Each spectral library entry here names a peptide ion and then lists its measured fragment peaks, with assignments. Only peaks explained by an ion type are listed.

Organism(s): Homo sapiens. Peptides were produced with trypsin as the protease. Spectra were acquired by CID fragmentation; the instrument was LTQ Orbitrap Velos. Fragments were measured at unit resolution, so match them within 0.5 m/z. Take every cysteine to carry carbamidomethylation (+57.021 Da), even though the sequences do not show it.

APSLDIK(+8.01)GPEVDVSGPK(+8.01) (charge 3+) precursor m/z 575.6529
1) 396.21 (7) <y4>
2) 610.29 (7) <y6>
3) 621.34 (40) <y12^2>
4) 678.97 (42) <y13^2>
5) 735.56 (35) <y14^2>
6) 779.05 (100) <y15^2>
7) 827.35 (7) <y16^2>
8) 935.46 (6) <y9>
9) 992.42 (14) <y10>
10) 993.34 (9) <y10 13C>
Confidence: 99%

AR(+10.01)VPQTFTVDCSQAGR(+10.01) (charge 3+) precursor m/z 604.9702
1) 313.24 (21) <y3>
2) 451.61 (19) <y8^2>
3) 456.31 (36) <b8^2>
4) 502.42 (21) <y9^2>
5) 505.89 (37) <b9^2>
6) 528.10 (66) <y5>
7) 529.17 (21) <y5 13C>
8) 554.44 (35) <b10-18^2>
9) 562.41 (31) <b5>
10) 563.48 (37) <b10^2>
11) 566.88 (20) <y10-18^2>
12) 634.39 (18) <b11-18^2>
13) 663.42 (22) <b6>
14) 688.26 (45) <y6>
15) 751.07 (37) <b13^2>
16) 803.33 (100) <y7>
17) 804.36 (36) <y7 13C>
18) 810.45 (24) <b7>
19) 902.37 (24) <y8>
20) 1003.45 (21) <y9>
Confidence: 99%